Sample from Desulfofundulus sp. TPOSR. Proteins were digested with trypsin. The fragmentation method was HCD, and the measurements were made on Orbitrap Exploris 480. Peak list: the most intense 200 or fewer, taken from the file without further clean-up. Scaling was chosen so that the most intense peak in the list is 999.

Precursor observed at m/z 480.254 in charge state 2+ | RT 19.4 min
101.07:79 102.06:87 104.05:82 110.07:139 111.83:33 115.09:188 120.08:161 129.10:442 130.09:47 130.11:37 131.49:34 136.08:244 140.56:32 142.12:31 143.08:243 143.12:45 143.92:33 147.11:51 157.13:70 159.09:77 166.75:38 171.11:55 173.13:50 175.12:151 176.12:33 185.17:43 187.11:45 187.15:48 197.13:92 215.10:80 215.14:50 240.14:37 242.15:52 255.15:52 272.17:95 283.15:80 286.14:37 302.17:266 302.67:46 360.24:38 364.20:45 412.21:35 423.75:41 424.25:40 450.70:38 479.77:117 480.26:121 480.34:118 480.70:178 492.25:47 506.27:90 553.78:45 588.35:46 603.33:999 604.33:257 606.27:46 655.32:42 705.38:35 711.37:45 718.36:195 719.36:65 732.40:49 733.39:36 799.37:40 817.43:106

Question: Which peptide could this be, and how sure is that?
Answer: AAVDPSFPR - 0.99

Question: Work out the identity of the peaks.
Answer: y5 = 603.33 | y5 2+ = 302.17 | y5 isotope = 604.33 | b2 = 143.08 | y6 = 718.36 | a2 = 115.09 | F immonium = 120.08 | y1 = 175.12 | y7 = 817.43 | y2 = 272.17 | y4 = 506.27 | internal-VD = 215.10 | y6 isotope = 719.36 | internal-AV = 171.11 | y2-NH3 = 255.15 | b3 = 242.15 | y5 2+ isotope = 302.67 | internal-VD-CO = 187.11 | internal-AV-CO = 143.12 | internal-AVD = 286.14

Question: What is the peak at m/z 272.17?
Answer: The ion y2 accounts for m/z 272.17: the last 2 residues (PR), charge 1+.

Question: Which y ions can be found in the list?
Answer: y1, y2, y4, y5, y6 and y7.

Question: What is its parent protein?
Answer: Aconitase (SAMN02745219_01632, A0A1M6G4Z4, Desulfofundulus thermosubterraneus), residues 505 to 513.

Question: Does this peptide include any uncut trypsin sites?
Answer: No missed cleavages.